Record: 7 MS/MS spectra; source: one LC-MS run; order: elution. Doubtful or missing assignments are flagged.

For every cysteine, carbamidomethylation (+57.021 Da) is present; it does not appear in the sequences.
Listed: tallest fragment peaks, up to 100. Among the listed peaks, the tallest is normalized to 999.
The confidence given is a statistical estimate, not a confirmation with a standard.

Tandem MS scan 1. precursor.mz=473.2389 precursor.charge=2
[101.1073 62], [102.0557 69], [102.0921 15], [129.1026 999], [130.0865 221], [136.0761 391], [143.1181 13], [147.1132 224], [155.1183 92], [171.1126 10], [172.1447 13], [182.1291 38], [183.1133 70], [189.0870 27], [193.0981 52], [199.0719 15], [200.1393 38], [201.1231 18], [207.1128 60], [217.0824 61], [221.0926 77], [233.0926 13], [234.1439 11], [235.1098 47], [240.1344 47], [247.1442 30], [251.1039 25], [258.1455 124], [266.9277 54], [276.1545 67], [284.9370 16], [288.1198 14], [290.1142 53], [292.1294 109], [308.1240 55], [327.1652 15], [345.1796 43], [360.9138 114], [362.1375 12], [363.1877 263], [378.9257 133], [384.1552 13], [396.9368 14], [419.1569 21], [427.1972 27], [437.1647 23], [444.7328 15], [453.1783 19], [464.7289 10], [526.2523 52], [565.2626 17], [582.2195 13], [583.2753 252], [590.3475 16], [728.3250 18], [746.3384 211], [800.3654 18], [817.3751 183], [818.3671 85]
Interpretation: KAYGYSEK [firm]
Mods: none
Matched intensity: 83%
Stretches of unproven order: none
Labelled peaks:
| m/z | ion |
|---|---|
| 101.1073 | a1 |
| 102.0557 | immonium E |
| 129.1026 | y1-18 |
| 130.0865 | y1-17 |
| 136.0761 | immonium Y |
| 147.1132 | y1 |
| 172.1447 | a2 |
| 182.1291 | b2-18 |
| 183.1133 | b2-17 |
| 189.0870 | SE-28 internal |
| 193.0981 | YG-28 internal |
| 199.0719 | SE-18 internal |
| 200.1393 | b2 |
| 207.1128 | AY-28 internal |
| 217.0824 | SE internal |
| 221.0926 | YG internal |
| 233.0926 | YS-18 internal |
| 235.1098 | AY internal |
| 251.1039 | YS internal |
| 258.1455 | y2-18 |
| 276.1545 | y2 |
| 290.1142 | GYS-18 internal |
| 292.1294 | AYG internal |
| 308.1240 | GYS internal |
| 345.1796 | y3-18 |
| 363.1877 | y3 |
| 384.1552 | YGY internal |
| 437.1647 | GYSE internal |
| 464.7289 | precursor-17^2+ |
| 526.2523 | y4 |
| 565.2626 | y5-18 |
| 583.2753 | y5 |
| 728.3250 | y6-18 |
| 746.3384 | y6 |
| 817.3751 | y7 |

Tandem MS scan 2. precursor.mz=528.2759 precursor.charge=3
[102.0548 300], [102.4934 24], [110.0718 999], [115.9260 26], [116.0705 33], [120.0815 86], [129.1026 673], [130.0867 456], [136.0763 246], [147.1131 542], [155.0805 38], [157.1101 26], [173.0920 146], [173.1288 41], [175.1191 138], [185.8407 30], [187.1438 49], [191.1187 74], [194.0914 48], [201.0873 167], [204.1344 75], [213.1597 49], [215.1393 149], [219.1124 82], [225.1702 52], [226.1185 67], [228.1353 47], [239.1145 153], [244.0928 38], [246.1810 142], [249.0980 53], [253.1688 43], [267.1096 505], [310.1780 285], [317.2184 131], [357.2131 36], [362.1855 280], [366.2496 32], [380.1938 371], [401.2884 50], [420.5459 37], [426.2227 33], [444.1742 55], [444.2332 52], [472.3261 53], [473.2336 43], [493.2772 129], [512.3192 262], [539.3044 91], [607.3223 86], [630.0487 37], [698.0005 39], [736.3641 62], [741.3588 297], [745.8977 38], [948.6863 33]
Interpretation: HEILNETNKEEVK [fair] / HELLNETNKEEVK [speculative]
Labelled peaks (best match):
| m/z | ion |
|---|---|
| 102.0548 | immonium E |
| 110.0718 | immonium H |
| 129.1026 | y1-18 |
| 130.0867 | y1-17 |
| 147.1131 | y1 |
| 228.1353 | LN internal |
| 239.1145 | a2 |
| 244.0928 | NE internal |
| 246.1810 | y2 |
| 249.0980 | b2-18 |
| 267.1096 | b2 |
| 357.2131 | y3-18 |
| 362.1855 | b3-18 |
| 380.1938 | b3 |
| 473.2336 | ETNK internal |
| 493.2772 | b4 |
| 607.3223 | b5 |
| 736.3641 | b6 |

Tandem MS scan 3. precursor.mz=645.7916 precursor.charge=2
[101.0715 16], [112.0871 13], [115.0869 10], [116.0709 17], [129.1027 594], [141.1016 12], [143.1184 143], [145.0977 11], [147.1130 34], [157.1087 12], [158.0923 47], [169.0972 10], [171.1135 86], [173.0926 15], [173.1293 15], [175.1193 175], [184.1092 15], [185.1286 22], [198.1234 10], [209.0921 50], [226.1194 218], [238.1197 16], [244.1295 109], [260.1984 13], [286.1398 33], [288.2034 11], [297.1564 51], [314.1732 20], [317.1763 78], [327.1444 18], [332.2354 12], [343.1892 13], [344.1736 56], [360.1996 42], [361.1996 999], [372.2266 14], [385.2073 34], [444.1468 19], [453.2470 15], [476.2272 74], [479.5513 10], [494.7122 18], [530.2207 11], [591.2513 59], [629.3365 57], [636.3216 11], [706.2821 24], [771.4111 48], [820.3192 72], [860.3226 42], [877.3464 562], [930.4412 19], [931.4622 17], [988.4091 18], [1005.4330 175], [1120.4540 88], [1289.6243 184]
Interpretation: VADKGNDDDWR [firm]
Mods: none
Matched intensity: 62%
Stretches of unproven order: V1-A2
Labelled peaks:
| m/z | ion |
|---|---|
| 112.0871 | immonium R-17 |
| 143.1184 | a2 |
| 157.1087 | y1-18 |
| 158.0923 | y1-17 |
| 171.1135 | b2 |
| 175.1193 | y1 |
| 244.1295 | DK internal |
| 286.1398 | b3 |
| 343.1892 | y2-18 |
| 344.1736 | y2-17 |
| 361.1996 | y2 |
| 453.2470 | b5-18 |
| 476.2272 | y3 |
| 494.7122 | y8-17^2+ |
| 591.2513 | y4 |
| 706.2821 | y5 |
| 820.3192 | y6 |
| 860.3226 | y7-17 |
| 877.3464 | y7 |
| 988.4091 | y8-17 |
| 1005.4330 | y8 |
| 1120.4540 | y9 |

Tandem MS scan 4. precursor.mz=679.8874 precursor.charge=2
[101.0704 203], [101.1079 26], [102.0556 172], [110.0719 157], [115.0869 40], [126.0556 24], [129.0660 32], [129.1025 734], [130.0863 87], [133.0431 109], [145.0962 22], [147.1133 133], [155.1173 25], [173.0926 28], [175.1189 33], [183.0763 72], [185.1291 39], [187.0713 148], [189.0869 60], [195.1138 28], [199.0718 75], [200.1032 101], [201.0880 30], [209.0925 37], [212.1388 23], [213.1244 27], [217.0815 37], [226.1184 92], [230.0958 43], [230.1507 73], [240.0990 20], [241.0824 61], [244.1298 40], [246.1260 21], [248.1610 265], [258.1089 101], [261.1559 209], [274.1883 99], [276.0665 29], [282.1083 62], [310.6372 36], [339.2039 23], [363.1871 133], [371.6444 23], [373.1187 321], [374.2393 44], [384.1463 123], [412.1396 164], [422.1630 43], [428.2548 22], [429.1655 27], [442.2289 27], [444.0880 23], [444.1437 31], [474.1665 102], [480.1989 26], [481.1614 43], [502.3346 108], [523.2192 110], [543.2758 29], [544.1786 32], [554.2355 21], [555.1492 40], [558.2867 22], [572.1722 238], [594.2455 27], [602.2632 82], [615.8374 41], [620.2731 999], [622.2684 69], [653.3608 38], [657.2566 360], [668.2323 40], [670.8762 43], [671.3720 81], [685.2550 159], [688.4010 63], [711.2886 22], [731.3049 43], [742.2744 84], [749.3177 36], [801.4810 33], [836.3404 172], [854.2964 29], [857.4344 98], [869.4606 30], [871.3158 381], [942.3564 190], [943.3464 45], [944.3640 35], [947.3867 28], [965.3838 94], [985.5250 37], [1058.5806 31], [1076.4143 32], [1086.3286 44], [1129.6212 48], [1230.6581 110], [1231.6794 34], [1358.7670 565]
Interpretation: KTAEQIADKLNK [good]
Mods: none
Matched intensity: 32%
Stretches of unproven order: E4-Q5, A7-D8
Labelled peaks:
| m/z | ion |
|---|---|
| 101.0704 | immonium Q |
| 101.1079 | a1 |
| 102.0556 | immonium E |
| 129.1025 | y1-18 |
| 130.0863 | y1-17 |
| 147.1133 | y1 |
| 212.1388 | b2-18 |
| 213.1244 | b2-17 |
| 230.1507 | b2 |
| 244.1298 | y2-17 |
| 261.1559 | y2 |
| 374.2393 | y3 |
| 502.3346 | y4 |
| 558.2867 | b5 |
| 615.8374 | y11^2+ |
| 653.3608 | b6-18 |
| 670.8762 | precursor-18^2+ |
| 671.3720 | b6 |
| 688.4010 | y6 |
| 801.4810 | y7 |
| 857.4344 | b8 |
| 985.5250 | b9 |
| 1058.5806 | y9 |
| 1129.6212 | y10 |
| 1230.6581 | y11 |
| 1358.7670 | precursor |

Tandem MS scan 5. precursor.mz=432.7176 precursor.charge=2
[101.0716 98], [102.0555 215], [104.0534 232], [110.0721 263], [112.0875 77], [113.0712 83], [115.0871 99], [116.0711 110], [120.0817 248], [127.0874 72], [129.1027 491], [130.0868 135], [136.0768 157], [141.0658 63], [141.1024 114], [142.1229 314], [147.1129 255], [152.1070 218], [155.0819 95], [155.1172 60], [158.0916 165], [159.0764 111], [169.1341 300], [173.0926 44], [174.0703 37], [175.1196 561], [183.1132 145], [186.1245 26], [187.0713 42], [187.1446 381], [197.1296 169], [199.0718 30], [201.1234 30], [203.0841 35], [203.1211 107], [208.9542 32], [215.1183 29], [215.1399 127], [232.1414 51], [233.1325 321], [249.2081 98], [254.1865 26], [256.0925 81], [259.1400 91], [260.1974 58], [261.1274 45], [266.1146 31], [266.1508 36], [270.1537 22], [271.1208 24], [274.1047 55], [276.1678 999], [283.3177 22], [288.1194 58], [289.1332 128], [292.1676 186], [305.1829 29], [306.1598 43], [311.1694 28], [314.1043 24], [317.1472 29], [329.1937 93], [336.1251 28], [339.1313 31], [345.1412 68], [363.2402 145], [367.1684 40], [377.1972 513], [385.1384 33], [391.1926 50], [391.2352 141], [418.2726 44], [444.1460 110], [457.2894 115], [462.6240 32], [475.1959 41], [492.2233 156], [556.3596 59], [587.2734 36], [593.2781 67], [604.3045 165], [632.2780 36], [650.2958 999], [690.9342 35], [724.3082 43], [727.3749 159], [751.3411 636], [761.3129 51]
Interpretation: LTGTDAMR [firm]
Mods: none
Matched intensity: 38%
Stretches of unproven order: none
Labelled peaks:
| m/z | ion |
|---|---|
| 104.0534 | immonium M |
| 112.0875 | immonium R-17 |
| 158.0916 | y1-17 |
| 175.1196 | y1 |
| 187.1446 | a2 |
| 197.1296 | b2-18 |
| 215.1399 | b2 |
| 256.0925 | GTD-18 internal |
| 274.1047 | GTD internal |
| 288.1194 | TDA internal |
| 289.1332 | y2-17 |
| 306.1598 | y2 |
| 345.1412 | GTDA internal |
| 367.1684 | y7-18^2+ |
| 377.1972 | y3 |
| 475.1959 | y4-17 |
| 492.2233 | y4 |
| 593.2781 | y5 |
| 632.2780 | y6-18 |
| 650.2958 | y6 |
| 751.3411 | y7 |

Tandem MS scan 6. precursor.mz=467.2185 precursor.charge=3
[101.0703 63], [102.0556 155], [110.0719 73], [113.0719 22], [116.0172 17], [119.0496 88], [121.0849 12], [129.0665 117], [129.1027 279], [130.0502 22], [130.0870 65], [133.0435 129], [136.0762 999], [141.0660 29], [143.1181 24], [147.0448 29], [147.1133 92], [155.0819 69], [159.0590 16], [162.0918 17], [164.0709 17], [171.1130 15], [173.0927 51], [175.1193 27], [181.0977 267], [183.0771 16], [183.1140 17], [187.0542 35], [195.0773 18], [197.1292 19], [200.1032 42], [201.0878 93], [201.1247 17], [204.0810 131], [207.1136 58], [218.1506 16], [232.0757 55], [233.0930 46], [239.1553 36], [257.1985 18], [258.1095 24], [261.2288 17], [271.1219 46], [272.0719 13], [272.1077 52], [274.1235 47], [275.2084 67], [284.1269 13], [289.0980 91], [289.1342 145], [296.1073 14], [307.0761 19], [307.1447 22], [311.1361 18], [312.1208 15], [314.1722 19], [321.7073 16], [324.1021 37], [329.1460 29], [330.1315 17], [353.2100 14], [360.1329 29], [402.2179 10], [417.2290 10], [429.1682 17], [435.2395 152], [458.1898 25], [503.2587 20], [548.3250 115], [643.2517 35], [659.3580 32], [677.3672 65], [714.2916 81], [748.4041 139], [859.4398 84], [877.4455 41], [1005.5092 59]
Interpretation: YCAGAEAEICKK [firm]
Mods: only the fixed ones
Matched intensity: 57%
Stretches of unproven order: Y1-C2, G4-A5
Labelled peaks:
| m/z | ion |
|---|---|
| 102.0556 | immonium E |
| 129.1027 | y1-18 |
| 130.0870 | y1-17 |
| 133.0435 | immonium C(cam) |
| 136.0762 | immonium Y |
| 147.1133 | y1 |
| 200.1032 | AGA internal |
| 257.1985 | y2-18 |
| 258.1095 | GAE internal |
| 275.2084 | y2 |
| 289.0980 | CAG internal |
| 296.1073 | a2 |
| 312.1208 | EAE-18 internal |
| 314.1722 | AEI internal |
| 324.1021 | b2 |
| 329.1460 | AGAE internal |
| 330.1315 | EAE internal |
| 360.1329 | CAGA internal |
| 402.2179 | ICK internal |
| 417.2290 | y3-18 |
| 435.2395 | y3 |
| 503.2587 | y9^2+ |
| 548.3250 | y4 |
| 659.3580 | y5-18 |
| 677.3672 | y5 |
| 748.4041 | y6 |
| 859.4398 | y7-18 |
| 877.4455 | y7 |
| 1005.5092 | y9 |

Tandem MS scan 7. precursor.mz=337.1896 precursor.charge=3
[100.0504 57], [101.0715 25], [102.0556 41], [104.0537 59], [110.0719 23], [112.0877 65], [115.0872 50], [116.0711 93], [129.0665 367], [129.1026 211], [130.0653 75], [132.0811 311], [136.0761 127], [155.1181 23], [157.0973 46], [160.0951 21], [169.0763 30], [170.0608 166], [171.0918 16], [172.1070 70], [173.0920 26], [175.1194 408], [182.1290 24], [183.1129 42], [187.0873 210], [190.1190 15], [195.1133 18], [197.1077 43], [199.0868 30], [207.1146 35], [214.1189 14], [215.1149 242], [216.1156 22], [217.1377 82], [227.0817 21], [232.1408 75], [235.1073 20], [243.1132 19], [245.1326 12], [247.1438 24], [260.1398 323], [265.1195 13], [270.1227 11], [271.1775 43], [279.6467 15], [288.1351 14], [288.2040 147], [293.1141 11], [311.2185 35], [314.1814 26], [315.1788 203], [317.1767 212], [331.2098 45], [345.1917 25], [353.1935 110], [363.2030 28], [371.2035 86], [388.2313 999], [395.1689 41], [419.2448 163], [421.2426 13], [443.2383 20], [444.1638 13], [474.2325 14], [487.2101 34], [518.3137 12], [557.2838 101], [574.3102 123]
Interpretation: unassigned

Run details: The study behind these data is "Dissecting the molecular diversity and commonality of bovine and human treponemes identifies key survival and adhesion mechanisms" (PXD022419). Experimental condition: material: cell pellet. The digesting enzyme was trypsin. Data acquired on Q Exactive.